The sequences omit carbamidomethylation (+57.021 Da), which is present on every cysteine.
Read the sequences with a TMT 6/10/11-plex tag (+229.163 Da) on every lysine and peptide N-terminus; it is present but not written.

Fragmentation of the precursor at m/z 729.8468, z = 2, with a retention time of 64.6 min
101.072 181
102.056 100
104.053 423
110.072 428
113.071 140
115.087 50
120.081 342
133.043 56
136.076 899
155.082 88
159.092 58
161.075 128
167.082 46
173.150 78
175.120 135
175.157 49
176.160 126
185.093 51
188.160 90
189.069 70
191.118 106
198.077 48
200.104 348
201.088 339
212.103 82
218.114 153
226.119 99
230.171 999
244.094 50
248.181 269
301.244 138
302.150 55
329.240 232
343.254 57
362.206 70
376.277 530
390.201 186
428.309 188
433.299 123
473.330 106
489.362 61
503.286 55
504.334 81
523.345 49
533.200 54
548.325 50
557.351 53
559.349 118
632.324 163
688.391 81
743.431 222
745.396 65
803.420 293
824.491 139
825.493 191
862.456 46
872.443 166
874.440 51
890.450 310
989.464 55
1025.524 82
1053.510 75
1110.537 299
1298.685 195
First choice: VVMEDSYGMQA (0.99)
Formula: C59[13C]4H100N13[15N]O21S2 | Calculated monoisotopic mass: 1457.6733 Da | Precursor error: +3.9 ppm | Intensity explained: 51% | Backbone bonds with an ion: 9 of 10 | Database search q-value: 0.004 | From protein: Uncharacterized LOC100691815 (LOC100691815, A0A669BZ86) | Neutral mass: 1457.679 Da | Termini: one end was not made by the enzyme | Residues the ladder does not order: Q10-A11
Peak assignments: 101.072 -> imm. Q, 102.056 -> imm. E, 104.053 -> imm. M, 136.076 -> imm. Y, 200.104 -> y2-18, 201.088 -> y2-17, 218.114 -> y2, 230.171 -> tag ion, 301.244 -> a1, 329.240 -> b1, 428.309 -> b2, 559.349 -> b3, 688.391 -> b4, 803.420 -> b5, 862.456 -> a6, 872.443 -> b6-18, 890.450 -> b6, 1025.524 -> a7, 1053.510 -> b7, 1110.537 -> b8

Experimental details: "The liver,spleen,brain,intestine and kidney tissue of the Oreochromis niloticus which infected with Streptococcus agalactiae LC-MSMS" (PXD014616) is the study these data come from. The analysed material came from Oreochromis niloticus niloticus. Conditions of this sample: fraction: 5. Digestion: trypsin. Spectra from Q Exactive, fragmentation method HCD.